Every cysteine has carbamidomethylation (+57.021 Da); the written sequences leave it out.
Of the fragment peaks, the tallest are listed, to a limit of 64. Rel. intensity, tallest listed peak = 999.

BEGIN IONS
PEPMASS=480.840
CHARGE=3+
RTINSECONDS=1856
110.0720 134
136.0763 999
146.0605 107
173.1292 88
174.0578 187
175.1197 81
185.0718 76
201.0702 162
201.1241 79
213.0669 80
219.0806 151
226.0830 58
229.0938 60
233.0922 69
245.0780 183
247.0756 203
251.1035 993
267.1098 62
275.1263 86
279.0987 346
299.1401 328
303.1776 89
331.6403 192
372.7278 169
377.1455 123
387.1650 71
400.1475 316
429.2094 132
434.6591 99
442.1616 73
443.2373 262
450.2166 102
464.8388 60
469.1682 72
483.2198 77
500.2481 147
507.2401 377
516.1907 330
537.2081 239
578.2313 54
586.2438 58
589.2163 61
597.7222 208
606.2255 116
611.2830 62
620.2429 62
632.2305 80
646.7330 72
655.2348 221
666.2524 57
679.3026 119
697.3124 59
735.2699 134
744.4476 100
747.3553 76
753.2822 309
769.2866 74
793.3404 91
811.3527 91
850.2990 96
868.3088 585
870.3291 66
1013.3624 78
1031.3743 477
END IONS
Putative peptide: MDYYDSEHHED
P(correct): 0.99
Calculated monoisotopic mass: 1439.4936 Da; Share of listed intensity explained: 60%; Cleavages seen: 8 of 10
Identified fragments: 400.1475: y3 | 537.2081: y4 | 666.2524: y5 | 753.2822: y6 | 377.1455: y6(2+) | 868.3088: y7 | 434.6591: y7(2+) | 1031.3743: y8 | 516.1907: y8(2+) | 597.7222: y9(2+) | 655.2348: y10(2+) | 247.0756: b2 | 245.0780: y2-18 | 735.2699: y6-18 | 850.2990: y7-18 | 1013.3624: y8-18 | 219.0806: a2 | 251.1035: int. DY-28 | 267.1098: int. EH | 275.1263: int. HH | 279.0987: int. DY | 442.1616: int. DYY | 469.1682: int. DSEH | 110.0720: immonium H | 136.0763: immonium Y

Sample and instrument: Taxon: Homo sapiens. Note that fragmentation was by HCD.